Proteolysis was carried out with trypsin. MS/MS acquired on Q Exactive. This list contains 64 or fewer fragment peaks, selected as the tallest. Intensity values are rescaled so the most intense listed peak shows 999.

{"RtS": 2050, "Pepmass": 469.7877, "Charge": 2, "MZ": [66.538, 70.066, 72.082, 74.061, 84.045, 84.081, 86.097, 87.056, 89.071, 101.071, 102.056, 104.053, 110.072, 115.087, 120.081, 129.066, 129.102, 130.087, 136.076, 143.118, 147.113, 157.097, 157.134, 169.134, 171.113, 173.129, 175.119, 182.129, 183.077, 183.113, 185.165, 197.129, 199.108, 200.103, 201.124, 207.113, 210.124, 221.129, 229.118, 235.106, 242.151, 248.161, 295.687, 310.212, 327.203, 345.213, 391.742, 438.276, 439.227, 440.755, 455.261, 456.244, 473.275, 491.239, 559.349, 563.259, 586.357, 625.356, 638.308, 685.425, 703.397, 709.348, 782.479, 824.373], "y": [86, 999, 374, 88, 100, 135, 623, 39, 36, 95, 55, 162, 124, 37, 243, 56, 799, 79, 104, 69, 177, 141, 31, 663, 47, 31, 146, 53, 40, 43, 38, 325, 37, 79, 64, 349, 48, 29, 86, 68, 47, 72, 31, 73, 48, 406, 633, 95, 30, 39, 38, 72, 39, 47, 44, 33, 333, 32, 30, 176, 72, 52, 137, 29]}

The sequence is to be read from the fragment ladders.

The neutral mass of the precursor (m/z 469.7877, 2+) is 937.561 Da.

We read the y series from the C-terminus, starting from water plus a proton (19.018):
y1 147.113: +128.095 = K
y2 248.161: +101.048 = T
y3 345.213: +97.052 = P
y4 473.275: +128.062 = Q
y5 586.357: +113.082 = L/I
y6 685.425: +99.068 = V
y7 782.479: +97.054 = P
Beyond the last y ion, up to the whole peptide (MH+): 156.09 = tentatively R, or G + V, order unknown

The steps fix (156.09 Da)PVLQPTK, where a mass stands for residues that they leave open. Leu and Ile weigh the same, so both are written L.

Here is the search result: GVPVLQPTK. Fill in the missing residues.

GV accounts for the 156.09 gap (calc. 156.090).
The peptide's calculated mass is 937.560 Da.

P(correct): 99%
Peak labels: 70.066 (Imm-P), 72.082 (Imm-V), 74.061 (Imm-T), 84.045 (Imm-Q-NH3), 84.081 (Imm-K-NH3), 86.097 (Imm-L/I), 101.071 (Imm-Q), 129.102 (a2), 130.087 (y1-NH3), 147.113 (y1), 157.097 (b2), 169.134 (int VP-CO), 171.113 (int PT-CO), 197.129 (int VP), 199.108 (int PT), 242.151 (int LQ), 248.161 (y2), 310.212 (int PVL), 327.203 (y3-H2O), 345.213 (y3), 391.742 (y7^2), 455.261 (y4-H2O), 456.244 (y4-NH3), 473.275 (y4), 586.357 (y5), 685.425 (y6), 782.479 (y7)